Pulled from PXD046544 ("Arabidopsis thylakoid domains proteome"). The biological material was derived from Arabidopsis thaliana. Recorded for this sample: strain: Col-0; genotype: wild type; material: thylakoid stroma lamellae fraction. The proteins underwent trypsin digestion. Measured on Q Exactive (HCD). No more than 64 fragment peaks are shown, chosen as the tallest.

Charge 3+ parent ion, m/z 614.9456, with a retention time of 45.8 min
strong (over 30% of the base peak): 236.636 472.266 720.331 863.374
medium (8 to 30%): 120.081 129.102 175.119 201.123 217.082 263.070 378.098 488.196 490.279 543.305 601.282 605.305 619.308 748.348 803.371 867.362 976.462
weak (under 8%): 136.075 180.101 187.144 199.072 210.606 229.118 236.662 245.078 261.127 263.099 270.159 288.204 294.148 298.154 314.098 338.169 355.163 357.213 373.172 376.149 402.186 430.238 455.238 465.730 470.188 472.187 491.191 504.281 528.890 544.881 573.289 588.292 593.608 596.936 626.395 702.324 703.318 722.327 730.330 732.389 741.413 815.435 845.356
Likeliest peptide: DEKDLFDIM[+15.9949]DDW[+15.9949]LR
Certainty: high
Runners-up: none close
Modified residues: oxidation on M9 and oxidation on W12
Chemical formula: C80H119N19O29S
Precursor error: +0.4 ppm
Bonds covered: 12 of 13
From protein: Photosystem II D2 protein (psbD, P56761)
Organism: Arabidopsis thaliana
Measured neutral mass: 1841.815 Da
Order not shown by the fragments: D1-E2
Annotation: 120.081 [F immonium]; 175.119 [y1]; 201.123 [int(DL-CO)]; 217.082 [a2]; 229.118 [int(DL)]; 245.078 [b2]; 261.127 [int(IM[+15.9949])]; 263.070 [int(M[+15.9949]D)]; 288.204 [y2]; 294.148 [y4-H2O++]; 355.163 [b3-H2O]; 357.213 [int(KDL)]; 373.172 [b3]; 378.098 [int(M[+15.9949]DD)]; 470.188 [b4-H2O]; 472.266 [y3-H2O]; 488.196 [b4]; 490.279 [y3]; 504.281 [int(KDLF)]; 573.289 [a5]; 601.282 [b5]; 605.305 [y4]; 702.324 [y5-H2O]; 720.331 [y5]; 730.330 [b6-H2O]; 748.348 [b6]; 803.371 [y6-CH4SO]; 845.356 [b7-H2O]; 863.374 [b7]; 867.362 [y6]; 976.462 [b8]